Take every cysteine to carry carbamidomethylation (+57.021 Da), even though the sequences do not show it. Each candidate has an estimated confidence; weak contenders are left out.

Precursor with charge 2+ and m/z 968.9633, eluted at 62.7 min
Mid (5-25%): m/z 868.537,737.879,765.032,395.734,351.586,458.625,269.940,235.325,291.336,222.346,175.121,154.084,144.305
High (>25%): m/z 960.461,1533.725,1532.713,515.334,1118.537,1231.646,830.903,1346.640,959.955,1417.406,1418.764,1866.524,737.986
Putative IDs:
* EFKGEDLTEEEDGGIIR: 90%
Modifications: none; Formula: C82H129N21O33; Calculated mass: 1935.9062 Da; Matched intensity: 56%
Ions assigned: y1 = 175.121 | y5 = 515.334 | y15(2+) = 830.903 | precursor-18(2+) = 959.955 | precursor-17(2+) = 960.461 | y10 = 1118.537 | y12 = 1346.640 | y14 = 1532.713 | y14+i = 1533.725

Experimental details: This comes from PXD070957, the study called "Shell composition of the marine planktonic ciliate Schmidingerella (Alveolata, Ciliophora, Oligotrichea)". The study identifies the proteins that make up the shell of the tintinnid ciliate Schmidingerella. Shells from a monoclonal culture were digested with different proteases, and the peptides were sequenced de novo by tandem MS and matched to a single-cell transcriptome-derived reference proteome. Digest samples differ only in the protease used, with no biological replication. Experimental condition: organism: Schmidingerella; strain: SPMC 176; material: shells; medium: artificial seawater with f/2 medium, fed Heterocapsa triquetra and Isochrysis galbana; extract: proteinase K then trypsin digest. The digest was prepared with trypsin. Mass spectrometer Q Exactive, fragmentation HCD.